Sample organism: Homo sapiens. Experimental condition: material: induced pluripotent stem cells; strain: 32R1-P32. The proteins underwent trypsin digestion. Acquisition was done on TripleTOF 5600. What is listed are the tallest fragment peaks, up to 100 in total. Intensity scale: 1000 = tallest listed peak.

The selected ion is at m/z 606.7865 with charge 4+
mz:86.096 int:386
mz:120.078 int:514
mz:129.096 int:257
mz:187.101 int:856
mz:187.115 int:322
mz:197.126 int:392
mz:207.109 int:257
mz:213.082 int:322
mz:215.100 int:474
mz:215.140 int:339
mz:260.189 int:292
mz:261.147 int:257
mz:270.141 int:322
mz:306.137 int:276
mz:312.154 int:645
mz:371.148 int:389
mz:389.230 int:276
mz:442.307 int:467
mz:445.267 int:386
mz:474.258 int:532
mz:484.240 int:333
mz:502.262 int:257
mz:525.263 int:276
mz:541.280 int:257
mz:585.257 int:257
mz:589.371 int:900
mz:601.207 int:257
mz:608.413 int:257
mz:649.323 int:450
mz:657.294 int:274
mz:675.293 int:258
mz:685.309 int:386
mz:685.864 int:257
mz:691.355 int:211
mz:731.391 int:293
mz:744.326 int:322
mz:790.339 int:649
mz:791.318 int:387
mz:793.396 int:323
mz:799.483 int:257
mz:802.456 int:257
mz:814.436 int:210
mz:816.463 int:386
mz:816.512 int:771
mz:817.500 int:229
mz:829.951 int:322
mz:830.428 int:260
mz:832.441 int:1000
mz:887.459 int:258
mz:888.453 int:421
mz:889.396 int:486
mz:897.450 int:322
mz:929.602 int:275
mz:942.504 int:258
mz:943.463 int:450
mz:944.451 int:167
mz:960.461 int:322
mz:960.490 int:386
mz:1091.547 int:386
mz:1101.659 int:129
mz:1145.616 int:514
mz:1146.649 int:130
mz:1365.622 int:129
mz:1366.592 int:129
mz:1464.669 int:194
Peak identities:
y6	731.39
y7	832.44
y8	960.49
y9	1091.55
y11	1365.62
b2	215.10
b6	649.32
b9	960.46
b13	1464.67
y7-H2O	814.44
y8-H2O	942.50
y8-NH3	943.46
b5-H2O	484.24
internal-PDV	312.15
internal-PDVVN	525.26
L/I immonium	86.10
F immonium	120.08
ID: DVSSLFPDVVNC(cam)MQTDNLELK, probability 90%
Error: -7.4 ppm | Share of listed intensity explained: 29% | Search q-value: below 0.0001 | Protein: AP-2 complex subunit beta (AP2B1, P63010) | Protein positions: 46-66 | Species: Homo sapiens | Measured neutral mass: 2423.117 Da